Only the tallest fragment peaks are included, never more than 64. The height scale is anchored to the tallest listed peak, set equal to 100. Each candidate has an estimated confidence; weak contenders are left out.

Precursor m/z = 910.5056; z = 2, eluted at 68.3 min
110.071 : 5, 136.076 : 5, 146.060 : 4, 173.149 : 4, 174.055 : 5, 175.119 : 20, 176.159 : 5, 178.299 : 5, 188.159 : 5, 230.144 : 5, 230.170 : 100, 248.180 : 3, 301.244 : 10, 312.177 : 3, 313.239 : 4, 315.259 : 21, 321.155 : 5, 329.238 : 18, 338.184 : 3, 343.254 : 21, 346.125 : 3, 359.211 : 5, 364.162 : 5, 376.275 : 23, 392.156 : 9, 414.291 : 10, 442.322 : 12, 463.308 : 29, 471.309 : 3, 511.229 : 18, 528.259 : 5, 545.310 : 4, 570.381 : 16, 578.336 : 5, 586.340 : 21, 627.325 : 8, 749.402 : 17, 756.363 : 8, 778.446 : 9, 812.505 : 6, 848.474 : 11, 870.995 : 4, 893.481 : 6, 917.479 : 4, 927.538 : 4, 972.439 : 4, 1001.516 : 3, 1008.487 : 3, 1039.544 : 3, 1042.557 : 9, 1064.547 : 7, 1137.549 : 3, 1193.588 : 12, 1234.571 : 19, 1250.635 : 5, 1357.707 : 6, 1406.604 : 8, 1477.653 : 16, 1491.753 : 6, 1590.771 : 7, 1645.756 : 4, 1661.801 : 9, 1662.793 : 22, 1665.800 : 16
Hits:
#1 [TMT6plex]-VLQLEDDSLDSK[TMT6plex] (very high, 99%)
Theoretical neutral mass: 1818.9981 Da; Share of listed intensity explained: 41%; Bond coverage: 10 of 11
Fragment ions: y1 376.28, y2 463.31, y3 578.34, y5 778.45, y6 893.48, y7 1008.49, y8 1137.55, y9 1250.64, y11 1491.75, b1 329.24, b2 442.32, b3 570.38, b5 812.51, b6 927.54, b7 1042.56, b10 1357.71, a1 301.24, cleaved tag 230.17

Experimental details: Species in the dataset: Homo sapiens and Mus musculus. Sample details: method: TMT isobaric labelling, high pH reversed-phase fractionation, nanoLC-MS/MS DDA; fraction: fraction 10. Cleaved with trypsin. Fragment ions were generated by HCD.